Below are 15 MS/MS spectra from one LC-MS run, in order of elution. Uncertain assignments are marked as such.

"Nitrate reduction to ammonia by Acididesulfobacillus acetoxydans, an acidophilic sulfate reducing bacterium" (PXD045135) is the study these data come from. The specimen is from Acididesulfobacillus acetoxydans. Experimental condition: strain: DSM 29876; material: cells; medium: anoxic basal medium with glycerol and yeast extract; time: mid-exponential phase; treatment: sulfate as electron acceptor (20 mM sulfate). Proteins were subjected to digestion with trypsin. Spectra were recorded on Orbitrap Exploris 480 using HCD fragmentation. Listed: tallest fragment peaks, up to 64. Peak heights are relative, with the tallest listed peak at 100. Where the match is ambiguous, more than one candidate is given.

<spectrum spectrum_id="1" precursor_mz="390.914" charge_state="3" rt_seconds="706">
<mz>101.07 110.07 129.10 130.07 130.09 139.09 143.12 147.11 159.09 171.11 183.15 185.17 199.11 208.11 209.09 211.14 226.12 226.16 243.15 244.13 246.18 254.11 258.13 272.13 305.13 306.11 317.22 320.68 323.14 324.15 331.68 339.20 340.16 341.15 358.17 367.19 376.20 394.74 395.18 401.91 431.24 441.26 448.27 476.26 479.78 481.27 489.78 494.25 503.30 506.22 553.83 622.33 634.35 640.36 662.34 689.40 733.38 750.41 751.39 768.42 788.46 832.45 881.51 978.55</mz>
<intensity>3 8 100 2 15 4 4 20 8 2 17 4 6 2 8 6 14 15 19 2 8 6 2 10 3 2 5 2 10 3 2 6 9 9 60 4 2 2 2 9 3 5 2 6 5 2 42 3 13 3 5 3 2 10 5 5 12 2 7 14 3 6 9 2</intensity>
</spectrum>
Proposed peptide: VIGIVSGKGGVGK (probable)
Modified residues: none
Monoisotopic mass: 1169.7132 Da
Matched intensity: 26%
Ion assignments:
129.10: y1-H2O
130.09: y1-NH3
147.11: y1
185.17: a2
394.74: y9++
689.40: y8
788.46: y9
Probably co-isolated: NKDPKPLQHWAVK, charge 4, m/z 390.97; its peaks: b2 243.15, y2 246.18, y3 317.22, b3 358.17, y4 503.30, y5 640.36, y6 768.42, y7 881.51, y8 978.55

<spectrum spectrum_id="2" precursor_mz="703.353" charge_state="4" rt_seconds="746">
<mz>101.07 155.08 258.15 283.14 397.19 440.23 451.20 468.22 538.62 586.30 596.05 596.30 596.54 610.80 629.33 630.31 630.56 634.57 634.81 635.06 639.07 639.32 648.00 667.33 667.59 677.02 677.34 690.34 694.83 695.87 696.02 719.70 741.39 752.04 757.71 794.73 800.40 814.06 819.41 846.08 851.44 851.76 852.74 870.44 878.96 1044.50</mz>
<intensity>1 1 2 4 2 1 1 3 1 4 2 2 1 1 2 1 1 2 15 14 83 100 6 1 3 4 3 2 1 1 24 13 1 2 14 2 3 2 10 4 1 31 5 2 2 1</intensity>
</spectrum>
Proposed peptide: SGIPGQNAGSGQGSGGPGFTGRAPVNRGGGR (probable)
Modified residues: none
Monoisotopic mass: 2809.3716 Da
Matched intensity: 80%
Protein match: Af2391 predicted (DEACI_1023, A0A8S0X3Y9)
Residues: 44-74
Ion assignments:
101.07: Q immonium
258.15: b3
283.14: int(PGQ)
397.19: int(PGQN)
468.22: int(PGQNA)
586.30: y19+++
639.07: y28++++
639.32: y28++++ isotope
648.00: y21+++
677.02: y22+++
696.02: y23+++
719.70: y24+++
741.39: y15-NH3++
757.71: y25+++
800.40: y26+++
819.41: y27+++
851.76: y28+++
870.44: y19-NH3++
878.96: y19++

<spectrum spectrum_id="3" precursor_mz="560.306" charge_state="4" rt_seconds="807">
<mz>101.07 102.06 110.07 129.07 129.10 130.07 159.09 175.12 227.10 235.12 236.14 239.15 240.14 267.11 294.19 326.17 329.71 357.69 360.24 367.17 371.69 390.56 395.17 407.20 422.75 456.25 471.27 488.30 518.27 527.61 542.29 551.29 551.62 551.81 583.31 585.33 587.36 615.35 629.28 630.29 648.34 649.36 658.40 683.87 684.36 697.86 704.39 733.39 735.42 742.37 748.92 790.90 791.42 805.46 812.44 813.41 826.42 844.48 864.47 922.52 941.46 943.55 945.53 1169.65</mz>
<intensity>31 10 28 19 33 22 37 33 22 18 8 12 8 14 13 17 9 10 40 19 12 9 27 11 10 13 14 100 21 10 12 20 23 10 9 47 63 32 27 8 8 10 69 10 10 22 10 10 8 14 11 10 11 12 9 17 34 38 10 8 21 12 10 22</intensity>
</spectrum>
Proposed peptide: GAEHPHLAQKPEVWAVQGKR (secure)
Modified residues: none
Monoisotopic mass: 2237.1818 Da
Matched intensity: 81%
Protein match: Large ribosomal subunit protein uL13 (rplM, A0A8S0XVB5)
Residues: 127-146
Ion assignments:
101.07: a2
102.06: E immonium
110.07: H immonium
129.07: b2
159.09: W immonium
175.12: y1
227.10: int(PE)
235.12: int(HP)
236.14: y4-NH3++
267.11: int(EH)
294.19: y5++
326.17: int(PEV)
329.71: y6++
360.24: y3
367.17: a4
371.69: b7++
390.56: y10+++
395.17: b4
407.20: b8++
422.75: y7++
471.27: y4-NH3
488.30: y4
527.61: b14+++
551.29: b15+++
551.62: b15+++ isotope
585.33: y10++
587.36: y5
615.35: y16+++
629.28: b6
648.34: b12++
658.40: y6
697.86: b13++
704.39: y12-H2O++
742.37: b7
748.92: y13++
790.90: b14++
805.46: y14++
813.41: b8
826.42: b15++
844.48: y7
922.52: y16++
941.46: b9
943.55: y8
1169.65: y10

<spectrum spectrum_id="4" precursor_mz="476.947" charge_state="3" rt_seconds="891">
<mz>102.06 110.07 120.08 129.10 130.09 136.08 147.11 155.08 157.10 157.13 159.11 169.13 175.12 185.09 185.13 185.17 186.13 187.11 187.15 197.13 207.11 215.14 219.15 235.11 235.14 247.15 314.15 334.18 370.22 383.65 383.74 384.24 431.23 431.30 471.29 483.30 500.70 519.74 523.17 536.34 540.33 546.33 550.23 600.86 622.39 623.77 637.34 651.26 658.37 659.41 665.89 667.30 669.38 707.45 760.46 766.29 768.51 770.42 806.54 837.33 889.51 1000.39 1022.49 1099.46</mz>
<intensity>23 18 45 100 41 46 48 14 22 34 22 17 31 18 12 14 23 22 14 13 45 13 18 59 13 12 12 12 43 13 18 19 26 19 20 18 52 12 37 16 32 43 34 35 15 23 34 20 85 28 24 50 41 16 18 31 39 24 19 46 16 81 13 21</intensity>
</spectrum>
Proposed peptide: RVNLGETLDVGKK (secure)
Modified residues: none
Monoisotopic mass: 1427.8096 Da
Matched intensity: 29%
Protein match: Dihydroprymidine dehydrogenase domain II, 4Fe-4S cluster (DEACI_4127, A0A8S0WRH5)
Residues: 370-382
Ion assignments:
102.06: E immonium
120.08: b2-NH3++
129.10: y1-H2O
130.09: y1-NH3
147.11: y1
370.22: b3
431.30: y4
483.30: b4
540.33: b5
546.33: y5
659.41: y6
669.38: b6
760.46: y7
770.42: b7
889.51: y8

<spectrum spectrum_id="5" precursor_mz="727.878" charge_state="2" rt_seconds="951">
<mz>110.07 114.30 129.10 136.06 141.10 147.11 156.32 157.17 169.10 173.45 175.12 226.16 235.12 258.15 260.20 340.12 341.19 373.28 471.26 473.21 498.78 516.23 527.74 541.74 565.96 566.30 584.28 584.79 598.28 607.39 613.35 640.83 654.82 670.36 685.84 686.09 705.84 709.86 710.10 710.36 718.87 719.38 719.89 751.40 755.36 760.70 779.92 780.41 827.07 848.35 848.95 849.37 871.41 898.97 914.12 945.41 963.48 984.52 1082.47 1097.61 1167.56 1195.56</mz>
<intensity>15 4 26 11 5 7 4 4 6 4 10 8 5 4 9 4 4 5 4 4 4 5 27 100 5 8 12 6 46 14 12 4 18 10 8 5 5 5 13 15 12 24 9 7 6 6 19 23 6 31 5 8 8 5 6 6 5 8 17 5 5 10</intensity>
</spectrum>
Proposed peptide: DRNGEFEPHIIK (secure)
Modified residues: none
Monoisotopic mass: 1453.7314 Da
Matched intensity: 49%
Ion assignments:
110.07: H immonium
129.10: y1-H2O
147.11: y1
235.12: int(PH)
260.20: y2
373.28: y3
473.21: b8++
541.74: b9++
598.28: b10++
607.39: y5
654.82: b11++
670.36: y11++
718.87: prec-H2O++
848.35: b7
945.41: b8
1082.47: b9
1167.56: a10
1195.56: b10

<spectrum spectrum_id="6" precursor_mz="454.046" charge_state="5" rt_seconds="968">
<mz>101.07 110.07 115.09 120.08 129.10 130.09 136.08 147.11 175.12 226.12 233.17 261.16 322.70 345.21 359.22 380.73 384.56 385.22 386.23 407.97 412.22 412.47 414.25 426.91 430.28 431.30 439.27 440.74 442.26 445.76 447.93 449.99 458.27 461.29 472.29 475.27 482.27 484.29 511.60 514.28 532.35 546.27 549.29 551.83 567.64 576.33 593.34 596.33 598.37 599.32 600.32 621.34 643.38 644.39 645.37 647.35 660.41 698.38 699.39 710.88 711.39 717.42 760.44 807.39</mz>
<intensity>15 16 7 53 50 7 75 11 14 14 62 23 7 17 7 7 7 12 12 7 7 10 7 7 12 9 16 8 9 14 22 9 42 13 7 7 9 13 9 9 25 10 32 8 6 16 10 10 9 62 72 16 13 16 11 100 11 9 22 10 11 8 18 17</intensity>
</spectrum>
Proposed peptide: RSTIYPQMVGHTIAVHDGRK (probable)
Modified residues: none
Monoisotopic mass: 2265.1801 Da
Matched intensity: 27%
Protein match: Small ribosomal subunit protein uS19 (rpsS, A0A8S0Y1Z7)
Residues: 37-56
Ion assignments:
101.07: Q immonium
110.07: H immonium
129.10: y1-H2O
130.09: y1-NH3
136.08: Y immonium
147.11: y1
430.28: a4
458.27: b4
475.27: y4
549.29: y15+++
593.34: a5
621.34: b5
710.88: y13++
711.39: y6
Probably co-isolated: RIDVDVQTGKVK, charge 3, m/z 453.27; its peaks: b3 385.22, y4 431.30, b4 484.29, b5 599.32, y6 660.41, b6 698.38

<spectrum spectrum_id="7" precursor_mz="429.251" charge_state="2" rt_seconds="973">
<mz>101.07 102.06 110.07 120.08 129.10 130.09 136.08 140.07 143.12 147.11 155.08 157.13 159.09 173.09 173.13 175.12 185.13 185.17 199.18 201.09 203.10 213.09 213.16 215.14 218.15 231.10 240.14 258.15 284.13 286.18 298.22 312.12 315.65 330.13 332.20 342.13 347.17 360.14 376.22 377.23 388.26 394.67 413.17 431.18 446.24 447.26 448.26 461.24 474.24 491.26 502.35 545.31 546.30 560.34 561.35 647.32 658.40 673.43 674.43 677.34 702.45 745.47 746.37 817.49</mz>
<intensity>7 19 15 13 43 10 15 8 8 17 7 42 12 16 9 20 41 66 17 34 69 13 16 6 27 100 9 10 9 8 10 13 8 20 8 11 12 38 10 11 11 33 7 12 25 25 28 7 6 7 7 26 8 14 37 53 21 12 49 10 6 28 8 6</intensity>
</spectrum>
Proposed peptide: no reliable match

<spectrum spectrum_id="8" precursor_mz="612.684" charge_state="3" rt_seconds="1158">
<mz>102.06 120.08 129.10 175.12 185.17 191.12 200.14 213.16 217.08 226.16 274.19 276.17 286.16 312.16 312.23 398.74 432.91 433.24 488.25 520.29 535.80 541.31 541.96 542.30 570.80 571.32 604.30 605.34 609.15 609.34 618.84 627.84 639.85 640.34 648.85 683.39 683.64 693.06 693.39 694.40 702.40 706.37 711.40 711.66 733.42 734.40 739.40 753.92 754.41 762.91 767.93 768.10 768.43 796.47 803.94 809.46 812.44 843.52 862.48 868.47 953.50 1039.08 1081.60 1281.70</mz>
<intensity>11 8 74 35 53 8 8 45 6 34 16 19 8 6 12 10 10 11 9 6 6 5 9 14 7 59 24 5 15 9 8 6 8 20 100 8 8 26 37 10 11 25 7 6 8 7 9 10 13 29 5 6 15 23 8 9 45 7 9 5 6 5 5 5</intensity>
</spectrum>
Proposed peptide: LVVIDPEGGRQPMLRR (probable)
Modified residues: none
Monoisotopic mass: 1835.0200 Da
Matched intensity: 42%
Protein match: asparagine synthase (glutamine-hydrolyzing) (DEACI_2460, A0A8S0WZ31)
Residues: 51-66
Ion assignments:
102.06: E immonium
175.12: y1
185.17: a2
213.16: b2
312.23: b3
535.80: y9++
541.96: y14+++
542.30: y14+++ isotope
639.85: y11-H2O++
640.34: y11-NH3++
648.85: y11++
706.37: y12++
753.92: y13-H2O++
762.91: y13++
803.94: y14-NH3++
812.44: y14++
862.48: b9-H2O

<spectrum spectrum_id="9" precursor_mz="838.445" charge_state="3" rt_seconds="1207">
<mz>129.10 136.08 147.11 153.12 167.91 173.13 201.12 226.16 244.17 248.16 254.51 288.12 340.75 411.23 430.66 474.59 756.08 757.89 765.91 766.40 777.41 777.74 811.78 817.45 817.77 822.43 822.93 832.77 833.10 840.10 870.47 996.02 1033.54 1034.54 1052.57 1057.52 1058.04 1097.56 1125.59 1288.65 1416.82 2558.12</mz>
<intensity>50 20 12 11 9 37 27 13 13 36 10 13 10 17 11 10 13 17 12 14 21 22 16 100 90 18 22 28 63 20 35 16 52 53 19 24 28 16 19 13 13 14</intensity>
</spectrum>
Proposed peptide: TVVIERGDYPGTKNVM[+15.9949]GGVLYTK (probable)
Modified residues: oxidation on M16
Monoisotopic mass: 2512.2996 Da
Matched intensity: 48%
Protein match: Protein FixC (DEACI_2543, A0A8S0VXG4)
Residues: 29-51
Ion assignments:
129.10: y1-H2O
136.08: Y immonium
147.11: y1
173.13: a2
201.12: b2
248.16: y2
411.23: y3
765.91: b14++
822.43: y15++
822.93: y15++ isotope
832.77: prec-NH3+++
833.10: prec-NH3+++ isotope
870.47: b8
1033.54: b9
1034.54: b9 isotope
1097.56: y10
1288.65: b12

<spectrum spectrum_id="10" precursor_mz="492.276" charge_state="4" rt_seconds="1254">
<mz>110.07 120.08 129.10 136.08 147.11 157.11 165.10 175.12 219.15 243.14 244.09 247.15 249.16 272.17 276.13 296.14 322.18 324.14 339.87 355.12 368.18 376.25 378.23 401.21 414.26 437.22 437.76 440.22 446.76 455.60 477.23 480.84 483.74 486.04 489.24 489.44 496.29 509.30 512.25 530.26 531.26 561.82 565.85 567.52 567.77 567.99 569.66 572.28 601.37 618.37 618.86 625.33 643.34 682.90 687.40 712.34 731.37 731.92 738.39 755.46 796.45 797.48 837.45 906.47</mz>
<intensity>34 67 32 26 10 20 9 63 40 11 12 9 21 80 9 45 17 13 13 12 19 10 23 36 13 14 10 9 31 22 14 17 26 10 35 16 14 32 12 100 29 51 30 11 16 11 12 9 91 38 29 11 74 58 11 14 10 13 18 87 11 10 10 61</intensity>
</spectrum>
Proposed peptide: VFQENIIMVHPAVKGGRA (probable)
Modified residues: none
Monoisotopic mass: 1965.0618 Da
Matched intensity: 26%
Protein match: Electron transfer flavoprotein small subunit (DEACI_2541, A0A8S0WZA0)
Residues: 260-277
Ion assignments:
110.07: H immonium
120.08: F immonium
219.15: a2
247.15: b2
368.18: int(MVH)
378.23: y8++
446.76: y9++
496.29: y10++
561.82: y11++
618.37: y12++
731.37: b6
731.92: y14++
755.46: y8
796.45: y15++

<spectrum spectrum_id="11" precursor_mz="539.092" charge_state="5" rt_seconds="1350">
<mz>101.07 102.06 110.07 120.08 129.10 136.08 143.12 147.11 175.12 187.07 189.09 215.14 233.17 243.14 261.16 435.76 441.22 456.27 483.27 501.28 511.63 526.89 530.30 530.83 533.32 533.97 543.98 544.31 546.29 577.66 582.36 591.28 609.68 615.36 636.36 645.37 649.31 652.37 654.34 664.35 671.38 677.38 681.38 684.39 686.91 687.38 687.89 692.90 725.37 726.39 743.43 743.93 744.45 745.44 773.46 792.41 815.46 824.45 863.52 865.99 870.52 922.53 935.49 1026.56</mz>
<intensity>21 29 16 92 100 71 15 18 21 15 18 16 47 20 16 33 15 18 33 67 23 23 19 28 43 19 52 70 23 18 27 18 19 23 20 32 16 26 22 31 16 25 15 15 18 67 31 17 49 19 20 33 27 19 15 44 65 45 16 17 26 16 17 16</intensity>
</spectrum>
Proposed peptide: FLSENAGELTPHQLKDVKEHLASK (probable)
Modified residues: none
Monoisotopic mass: 2690.4028 Da
Matched intensity: 37%
Protein match: Uncharacterized protein (DEACI_2462, A0A8S0VXD1)
Residues: 30-53
Ion assignments:
101.07: Q immonium
102.06: E immonium
110.07: H immonium
120.08: F immonium
129.10: y1-H2O
147.11: y1
233.17: a2
261.16: b2
456.27: y8++
511.63: y13+++
543.98: y14+++
544.31: y14+++ isotope
577.66: y15+++
591.28: b5
615.36: y16+++
677.38: y18+++
815.46: y14++
865.99: y15++
922.53: y16++
1026.56: y9
Probably co-isolated: KLFQAGVPKVEIER, charge 3, m/z 538.66; its peaks: y1 175.12, y5 645.37, b7 744.45, y6 773.46, y7 870.52

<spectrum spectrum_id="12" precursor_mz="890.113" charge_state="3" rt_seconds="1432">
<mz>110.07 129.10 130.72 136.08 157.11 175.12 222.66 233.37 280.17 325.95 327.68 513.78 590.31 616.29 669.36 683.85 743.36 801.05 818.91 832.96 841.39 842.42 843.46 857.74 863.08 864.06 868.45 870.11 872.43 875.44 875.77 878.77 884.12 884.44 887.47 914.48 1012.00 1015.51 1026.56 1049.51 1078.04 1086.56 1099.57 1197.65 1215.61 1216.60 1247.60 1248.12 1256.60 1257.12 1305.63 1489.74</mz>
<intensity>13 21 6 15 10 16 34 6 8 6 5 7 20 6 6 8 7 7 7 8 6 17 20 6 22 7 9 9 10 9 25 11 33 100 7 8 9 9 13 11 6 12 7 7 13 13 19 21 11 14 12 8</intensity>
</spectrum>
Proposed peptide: RQGENTGVLAYNGELYNTEDLRR (probable)
Modified residues: none
Monoisotopic mass: 2667.3001 Da
Matched intensity: 51%
Protein match: asparagine synthase (glutamine-hydrolyzing) (DEACI_2460, A0A8S0WZ31)
Residues: 66-88
Ion assignments:
136.08: Y immonium
157.11: y1-H2O
175.12: y1
222.66: y3++
280.17: y4++
513.78: b10++
590.31: y9++
743.36: b7
842.42: b8
884.12: prec-H2O+++
884.44: prec-NH3+++
1026.56: b10
1049.51: y8-NH3
1099.57: y19++
1247.60: b22++
1248.12: y22-NH3++
1256.60: y22++
1489.74: b14

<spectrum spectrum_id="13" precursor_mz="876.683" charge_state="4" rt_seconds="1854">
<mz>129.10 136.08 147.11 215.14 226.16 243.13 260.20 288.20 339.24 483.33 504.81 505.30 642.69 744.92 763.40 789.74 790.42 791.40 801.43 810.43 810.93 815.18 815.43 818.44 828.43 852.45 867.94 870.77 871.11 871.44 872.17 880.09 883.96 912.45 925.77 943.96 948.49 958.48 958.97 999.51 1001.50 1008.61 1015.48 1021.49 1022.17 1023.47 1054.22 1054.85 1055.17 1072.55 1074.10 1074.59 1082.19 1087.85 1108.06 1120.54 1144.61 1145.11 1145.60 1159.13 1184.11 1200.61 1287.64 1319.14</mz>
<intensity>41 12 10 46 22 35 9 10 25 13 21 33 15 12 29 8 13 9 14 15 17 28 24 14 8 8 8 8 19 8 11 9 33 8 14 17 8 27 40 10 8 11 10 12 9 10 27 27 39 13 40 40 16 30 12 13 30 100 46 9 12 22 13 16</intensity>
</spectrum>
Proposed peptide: ELVTWTHPANDEDTQM[+15.9949]MAEDNLRMSLAKIK (uncertain) or ELVTWTHPANDEDTQMM[+15.9949]AEDNLRMSLAKIK (uncertain)
These differ only in where the modification sits.
Protein match: CoB--CoM heterodisulfide reductase 1 iron-sulfur subunit A (DEACI_0457, A0A8S0W1S7)
Residues: 93-122
Ion assignments under the best match:
129.10: y1-H2O
147.11: y1
215.14: a2
243.13: b2
260.20: y2
744.92: y13++
801.43: y14-H2O++
810.43: y14++
810.93: y14++ isotope
872.17: prec-H2O++++
883.96: y15++
1087.85: y28+++
1120.54: y19++

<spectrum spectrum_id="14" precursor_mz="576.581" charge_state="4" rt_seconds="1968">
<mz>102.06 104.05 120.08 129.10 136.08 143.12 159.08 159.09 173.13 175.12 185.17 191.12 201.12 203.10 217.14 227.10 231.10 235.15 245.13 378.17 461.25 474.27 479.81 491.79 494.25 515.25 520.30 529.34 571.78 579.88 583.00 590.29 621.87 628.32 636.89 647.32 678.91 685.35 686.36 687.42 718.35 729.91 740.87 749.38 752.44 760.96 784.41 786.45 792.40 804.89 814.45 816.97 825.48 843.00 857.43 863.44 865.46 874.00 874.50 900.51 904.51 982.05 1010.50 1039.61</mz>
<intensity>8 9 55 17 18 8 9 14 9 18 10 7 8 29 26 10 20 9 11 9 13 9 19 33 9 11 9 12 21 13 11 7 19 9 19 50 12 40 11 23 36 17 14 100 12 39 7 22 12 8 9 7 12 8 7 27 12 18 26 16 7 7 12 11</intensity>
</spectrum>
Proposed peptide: LGTVWPEFTNTVLATKLTRR (probable)
Modified residues: none
Monoisotopic mass: 2302.2798 Da
Matched intensity: 31%
Protein match: 4Fe-4S ferredoxin, iron-sulphur binding, conserved site (DEACI_1303, A0A8S0X498)
Residues: 142-161
Ion assignments:
102.06: E immonium
120.08: F immonium
143.12: a2
159.09: W immonium
175.12: y1
378.17: int(EFT)
479.81: y8++
529.34: y9++
579.88: y10++
583.00: y15+++
636.89: y11++
678.91: y12-NH3++
687.42: y12++
752.44: y13-NH3++
760.96: y13++
816.97: y14-NH3++
825.48: y14++
874.00: y15++
874.50: y15++ isotope

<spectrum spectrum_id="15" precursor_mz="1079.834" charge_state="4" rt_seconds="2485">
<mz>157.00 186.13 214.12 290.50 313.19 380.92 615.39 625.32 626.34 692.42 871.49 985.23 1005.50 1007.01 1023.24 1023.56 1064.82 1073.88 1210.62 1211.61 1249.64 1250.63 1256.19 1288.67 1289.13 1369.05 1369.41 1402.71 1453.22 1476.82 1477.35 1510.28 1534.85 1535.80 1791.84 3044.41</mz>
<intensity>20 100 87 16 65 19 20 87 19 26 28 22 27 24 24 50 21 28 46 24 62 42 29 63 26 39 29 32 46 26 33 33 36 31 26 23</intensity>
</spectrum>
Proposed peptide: NVVLDKKFGSPLITNDGVTIAREIELEDPFENM[+15.9949]GAQLVK (uncertain)
Ion assignments:
186.13: a2
214.12: b2
313.19: b3
615.39: y6
625.32: y11++
871.49: b16++
1005.50: y9
1023.24: b28+++
1249.64: y11
1250.63: y22-H2O++
1402.71: y25++
1453.22: y26++
1476.82: b27++